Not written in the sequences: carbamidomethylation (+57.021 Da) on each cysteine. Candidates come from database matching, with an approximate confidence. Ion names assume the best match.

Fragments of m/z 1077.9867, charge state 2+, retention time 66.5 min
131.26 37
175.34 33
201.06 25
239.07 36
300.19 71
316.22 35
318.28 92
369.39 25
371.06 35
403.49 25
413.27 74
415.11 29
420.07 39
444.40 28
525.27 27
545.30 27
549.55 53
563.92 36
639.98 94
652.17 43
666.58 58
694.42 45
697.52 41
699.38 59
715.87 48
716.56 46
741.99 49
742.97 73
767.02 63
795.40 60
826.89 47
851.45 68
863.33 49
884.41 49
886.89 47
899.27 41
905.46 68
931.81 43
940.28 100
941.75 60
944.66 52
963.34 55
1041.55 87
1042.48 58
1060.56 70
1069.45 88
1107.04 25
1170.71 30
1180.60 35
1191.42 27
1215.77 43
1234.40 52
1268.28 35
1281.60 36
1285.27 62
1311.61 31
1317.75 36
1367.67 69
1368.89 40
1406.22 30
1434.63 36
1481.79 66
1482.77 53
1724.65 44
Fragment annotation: 420.07 y(4), 549.55 y(5), 940.28 y(8), 1367.67 y(12), 1481.79 y(13), 1724.65 y(15), 318.28 b(3), 545.30 b(5), 1215.77 b(11), 300.19 b(3)-H2O, 413.27 b(4)-H2O, 175.34 a(2), 403.49 a(4) or y(4)-NH3, 1482.77 y(13) 13C
Assignment: TTDLNENGLQEDEFESSVK
Posterior probability: 0.99
PTMs: none; Elemental formula: C89H139N23O39; Calculated mass: 2153.9601 Da; Precursor error: -0.6 ppm; Cleavages seen: 8 of 18; From protein: Leucyl-cystinyl aminopeptidase (lnpep, A0A2R8QBK0); Precursor neutral mass: 2153.959 Da

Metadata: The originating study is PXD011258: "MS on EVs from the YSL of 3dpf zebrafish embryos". Sample: Danio rerio. Sample conditions: material: extracellular vesicles. The digesting enzyme was trypsin. Mass spectrometer: LTQ Orbitrap. Fragmentation method: HCD. Expect fragment mass errors of up to 0.5 m/z.